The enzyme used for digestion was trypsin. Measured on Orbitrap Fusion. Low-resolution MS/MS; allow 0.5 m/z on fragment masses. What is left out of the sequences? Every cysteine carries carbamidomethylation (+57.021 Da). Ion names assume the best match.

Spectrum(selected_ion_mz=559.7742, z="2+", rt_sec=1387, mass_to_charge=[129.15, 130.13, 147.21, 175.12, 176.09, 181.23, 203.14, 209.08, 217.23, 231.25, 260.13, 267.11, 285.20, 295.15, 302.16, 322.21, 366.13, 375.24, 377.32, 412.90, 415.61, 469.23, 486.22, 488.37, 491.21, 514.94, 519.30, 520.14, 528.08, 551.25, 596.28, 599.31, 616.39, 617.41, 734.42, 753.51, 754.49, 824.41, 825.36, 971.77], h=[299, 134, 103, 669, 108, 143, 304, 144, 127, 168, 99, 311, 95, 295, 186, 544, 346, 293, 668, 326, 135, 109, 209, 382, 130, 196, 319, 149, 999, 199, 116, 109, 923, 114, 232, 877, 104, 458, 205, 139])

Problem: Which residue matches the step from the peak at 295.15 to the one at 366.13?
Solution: Delta = 70.98; match: alanine (A) (residue mass 71.04).

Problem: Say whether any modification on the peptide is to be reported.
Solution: Yes. To report: oxidation on M1.

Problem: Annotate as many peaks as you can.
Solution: y5 (616.39), y6 (753.51), y1 (175.12), y6^2 (377.32), y7 (824.41), y4 (488.37), b3 (366.13), y7^2 (412.90), a2 (267.11), b2 (295.15), y3 (375.24), y8^2 or b4-NH3 (486.22), y7+i (825.36), y5+i (617.41), y5-NH3 (599.31), y6+i (754.49)

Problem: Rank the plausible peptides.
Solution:
  M[Oxidation]FAHQIAER - 99%

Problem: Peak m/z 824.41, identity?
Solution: The signal at m/z 824.41 is annotated y7: the last 7 residues (AHQIAER), charge 1+.

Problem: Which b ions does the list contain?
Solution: b2 and b3.